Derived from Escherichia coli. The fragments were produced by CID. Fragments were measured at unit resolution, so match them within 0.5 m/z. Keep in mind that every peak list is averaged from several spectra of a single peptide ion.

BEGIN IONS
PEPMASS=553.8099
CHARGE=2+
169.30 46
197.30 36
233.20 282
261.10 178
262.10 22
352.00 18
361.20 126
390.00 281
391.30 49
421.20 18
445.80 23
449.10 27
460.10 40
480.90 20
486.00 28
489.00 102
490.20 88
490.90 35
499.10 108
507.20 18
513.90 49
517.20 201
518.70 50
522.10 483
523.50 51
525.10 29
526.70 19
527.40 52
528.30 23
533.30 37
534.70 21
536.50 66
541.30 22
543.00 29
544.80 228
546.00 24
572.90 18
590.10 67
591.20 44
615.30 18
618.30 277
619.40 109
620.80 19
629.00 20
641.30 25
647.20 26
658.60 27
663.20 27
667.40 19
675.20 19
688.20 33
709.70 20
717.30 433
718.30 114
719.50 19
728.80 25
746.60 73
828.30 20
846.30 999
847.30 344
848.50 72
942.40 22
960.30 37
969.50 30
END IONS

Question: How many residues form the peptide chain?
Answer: Residue count: 10.

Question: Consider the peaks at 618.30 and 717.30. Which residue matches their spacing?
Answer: Between the peaks lies a gap of 99.00, matching valine (V), for which the residue mass is 99.07.

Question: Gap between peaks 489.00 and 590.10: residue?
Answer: The gap comes to 101.10. The residue that fits is threonine (T), residue mass 101.05.

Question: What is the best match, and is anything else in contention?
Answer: M[Oxidation]IEVTGVTLK [0.99]

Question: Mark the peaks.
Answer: a2+ 233.20; b2+ 261.10; y3+ 361.20; b3+ 390.00; y4+ 460.10; b4+ 489.00; y5-H2O+ 499.10; y5+ 517.20; parent-H2O++ 544.80; b5+ 590.10; y6+ 618.30; y6+ isotope 619.40; b6+ 647.20; y7+ 717.30; y7+ isotope 718.30; y8-H2O+ 828.30; y8+ 846.30; b9+ 960.30

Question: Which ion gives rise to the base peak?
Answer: The ion y8+ gives the peak at m/z 846.30; it corresponds to the last 8 residues (EVTGVTLK), charge 1+.